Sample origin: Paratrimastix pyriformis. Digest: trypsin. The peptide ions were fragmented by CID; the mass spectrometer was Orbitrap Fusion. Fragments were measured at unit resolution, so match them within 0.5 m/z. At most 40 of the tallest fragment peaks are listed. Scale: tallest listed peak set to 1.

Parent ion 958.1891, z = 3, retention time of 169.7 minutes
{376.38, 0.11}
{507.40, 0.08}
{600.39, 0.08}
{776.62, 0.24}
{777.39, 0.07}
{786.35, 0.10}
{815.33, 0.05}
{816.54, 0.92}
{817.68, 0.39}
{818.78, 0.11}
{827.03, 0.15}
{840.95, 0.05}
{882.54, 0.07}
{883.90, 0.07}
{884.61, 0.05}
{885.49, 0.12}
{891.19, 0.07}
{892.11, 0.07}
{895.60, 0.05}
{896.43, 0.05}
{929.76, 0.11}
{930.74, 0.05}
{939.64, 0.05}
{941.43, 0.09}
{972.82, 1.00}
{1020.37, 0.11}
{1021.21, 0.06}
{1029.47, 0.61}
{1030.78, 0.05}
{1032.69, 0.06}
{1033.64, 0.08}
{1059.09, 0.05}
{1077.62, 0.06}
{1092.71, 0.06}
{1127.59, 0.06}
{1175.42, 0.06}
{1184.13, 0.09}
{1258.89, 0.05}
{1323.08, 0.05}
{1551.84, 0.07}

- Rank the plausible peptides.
  [TMT6plex]-QEIWVFNQNYTQYIPVLMK[TMT6plex]
Probability: 99%
Not ruled out: none

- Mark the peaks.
  376.38,y1
507.40,y2
600.39,b3
776.62,b10^2+
786.35,b4
816.54,y5
817.68,y5 iso1
827.03,b11^2+
885.49,b5
891.19,b12^2+
929.76,y6
930.74,y6 iso1
972.82,b13^2+
1020.37,b14-18^2+
1029.47,b14^2+
1032.69,b6
1077.62,b15^2+
1092.71,y7
1551.84,b10

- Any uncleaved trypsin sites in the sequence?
  No, none.

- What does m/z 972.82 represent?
  Assignment for m/z 972.82: b13^2+, i.e. the first 13 residues (QEIWVFNQNYTQY), charge 2+.